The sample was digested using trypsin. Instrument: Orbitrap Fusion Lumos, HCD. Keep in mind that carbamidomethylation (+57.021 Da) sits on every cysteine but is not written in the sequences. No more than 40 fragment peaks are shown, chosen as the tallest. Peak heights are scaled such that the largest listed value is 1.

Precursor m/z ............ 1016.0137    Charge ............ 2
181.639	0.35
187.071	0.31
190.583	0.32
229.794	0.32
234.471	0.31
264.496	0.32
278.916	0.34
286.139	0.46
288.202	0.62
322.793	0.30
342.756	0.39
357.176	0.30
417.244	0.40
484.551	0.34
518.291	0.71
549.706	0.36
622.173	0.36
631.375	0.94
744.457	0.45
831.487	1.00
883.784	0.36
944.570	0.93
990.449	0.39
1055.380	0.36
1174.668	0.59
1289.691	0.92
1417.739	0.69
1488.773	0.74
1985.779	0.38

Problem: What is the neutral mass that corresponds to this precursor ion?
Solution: Applying (m/z − 1.00728) × 2 yields 2030.013 Da.

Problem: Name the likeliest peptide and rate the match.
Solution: GEVEQAQDTELSILTEIR 99%

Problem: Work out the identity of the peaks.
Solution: 288.202 [y2] | 417.244 [y3] | 518.291 [y4] | 631.375 [y5] | 744.457 [y6] | 831.487 [y7] | 944.570 [y8] | 1174.668 [y10] | 1289.691 [y11] | 1417.739 [y12] | 1488.773 [y13] | 187.071 [b2] | 286.139 [b3] | 357.176 [int(VEQ)]

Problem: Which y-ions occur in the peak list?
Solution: y2, y3, y4, y5, y6, y7, y8, y10, y11, y12 and y13.